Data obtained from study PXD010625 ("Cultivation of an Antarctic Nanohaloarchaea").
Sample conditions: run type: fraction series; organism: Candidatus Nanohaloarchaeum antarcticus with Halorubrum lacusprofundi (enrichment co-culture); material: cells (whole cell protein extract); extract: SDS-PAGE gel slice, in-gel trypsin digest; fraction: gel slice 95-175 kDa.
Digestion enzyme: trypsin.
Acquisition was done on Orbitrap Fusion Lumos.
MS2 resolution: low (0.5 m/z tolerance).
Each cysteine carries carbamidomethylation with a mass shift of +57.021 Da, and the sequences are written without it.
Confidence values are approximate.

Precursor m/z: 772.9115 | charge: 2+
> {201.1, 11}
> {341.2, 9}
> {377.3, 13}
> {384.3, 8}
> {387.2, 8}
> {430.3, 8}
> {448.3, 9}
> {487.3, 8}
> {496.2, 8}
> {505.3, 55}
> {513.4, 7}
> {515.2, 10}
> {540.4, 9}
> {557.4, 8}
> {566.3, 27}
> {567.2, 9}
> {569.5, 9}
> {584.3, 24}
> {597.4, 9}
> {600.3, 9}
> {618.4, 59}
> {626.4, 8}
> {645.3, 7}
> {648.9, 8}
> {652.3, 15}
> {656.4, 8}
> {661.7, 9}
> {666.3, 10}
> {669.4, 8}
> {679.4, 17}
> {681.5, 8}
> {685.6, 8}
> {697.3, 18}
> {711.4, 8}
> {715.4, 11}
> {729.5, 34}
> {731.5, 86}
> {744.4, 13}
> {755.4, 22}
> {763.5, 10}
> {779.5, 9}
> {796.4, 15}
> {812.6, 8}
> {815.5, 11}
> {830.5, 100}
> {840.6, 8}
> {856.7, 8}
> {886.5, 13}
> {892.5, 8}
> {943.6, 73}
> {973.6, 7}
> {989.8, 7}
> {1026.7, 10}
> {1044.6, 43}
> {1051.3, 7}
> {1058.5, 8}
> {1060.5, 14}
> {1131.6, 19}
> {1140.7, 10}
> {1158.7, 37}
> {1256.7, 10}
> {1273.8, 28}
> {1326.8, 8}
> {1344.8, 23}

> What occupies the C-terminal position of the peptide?
K (lysine).

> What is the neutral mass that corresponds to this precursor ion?
Neutral mass: 1543.808 Da; formula: (m/z − 1.00728) × 2.

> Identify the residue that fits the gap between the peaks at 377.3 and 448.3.
Between the peaks lies a gap of 71.0, matching alanine (A), for which the residue mass is 71.0.

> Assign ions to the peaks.
201.1 b2, 377.3 y3, 387.2 b4, 430.3 y4-H2O, 448.3 y4, 487.3 y5-H2O, 505.3 y5, 584.3 b6-H2O, 600.3 y6-H2O, 618.4 y6, 697.3 b7-H2O, 715.4 b7, 731.5 y7, 796.4 b8-H2O, 830.5 y8, 943.6 y9, 1026.7 y10-H2O, 1044.6 y10, 1140.7 y11-H2O or a12, 1158.7 y11, 1256.7 y12-NH3, 1273.8 y12, 1326.8 y13-H2O, 1344.8 y13

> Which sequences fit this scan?
EAADNTLVIIGATEK
Confidence in the match: firm, 99%

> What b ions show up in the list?
b2, b4 and b7.

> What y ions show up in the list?
y3, y4, y5, y6, y7, y8, y9, y10, y11, y12 and y13.